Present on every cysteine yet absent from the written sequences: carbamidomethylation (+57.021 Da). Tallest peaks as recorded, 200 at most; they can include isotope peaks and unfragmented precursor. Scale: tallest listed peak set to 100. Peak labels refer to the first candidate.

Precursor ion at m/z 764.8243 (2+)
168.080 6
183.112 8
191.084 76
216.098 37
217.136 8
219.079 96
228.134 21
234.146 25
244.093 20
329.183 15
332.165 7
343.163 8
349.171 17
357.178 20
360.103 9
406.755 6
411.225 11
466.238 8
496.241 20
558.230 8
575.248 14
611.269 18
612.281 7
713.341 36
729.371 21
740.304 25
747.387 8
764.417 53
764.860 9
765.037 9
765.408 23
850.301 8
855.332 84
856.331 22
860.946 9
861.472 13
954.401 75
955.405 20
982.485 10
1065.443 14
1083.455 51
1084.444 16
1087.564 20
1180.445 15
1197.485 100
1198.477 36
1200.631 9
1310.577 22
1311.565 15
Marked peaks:
| m/z | ion |
|---|---|
| 191.084 | a2 |
| 216.098 | int. NE-CO |
| 219.079 | b2 |
| 228.134 | int. IN |
| 234.146 | y2 |
| 244.093 | int. NE |
| 332.165 | b3 |
| 343.163 | int. NEV |
| 349.171 | y3 |
| 357.178 | int. INE |
| 360.103 | int. DED |
| 496.241 | y4 |
| 558.230 | b5-NH3 |
| 575.248 | b5 |
| 611.269 | y5 |
| 740.304 | y6 |
| 855.332 | y7 |
| 856.331 | y7 isotope |
| 954.401 | y8 |
| 955.405 | y8 isotope |
| 1065.443 | y9-H2O |
| 1083.455 | y9 |
| 1180.445 | y10-NH3 |
| 1197.485 | y10 |
| 1310.577 | y11 |
Suggested sequence: SMINEVDEDFDSK [firm]
Molecular formula: C63H97N15O27S
Explained intensity: 69%
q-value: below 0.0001
Stretches of unproven order: S1-M2, S12-K13

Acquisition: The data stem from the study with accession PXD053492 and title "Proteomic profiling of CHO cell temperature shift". The sample derives from Cricetulus griseus. Experimental condition: strain: CHO-K1 (monoclonal antibody producing); material: cells; medium: SFM-II; treatment: temperature shift to 31 °C. The digesting enzyme was trypsin. Fragmentation was carried out by HCD, with Orbitrap Eclipse as the instrument.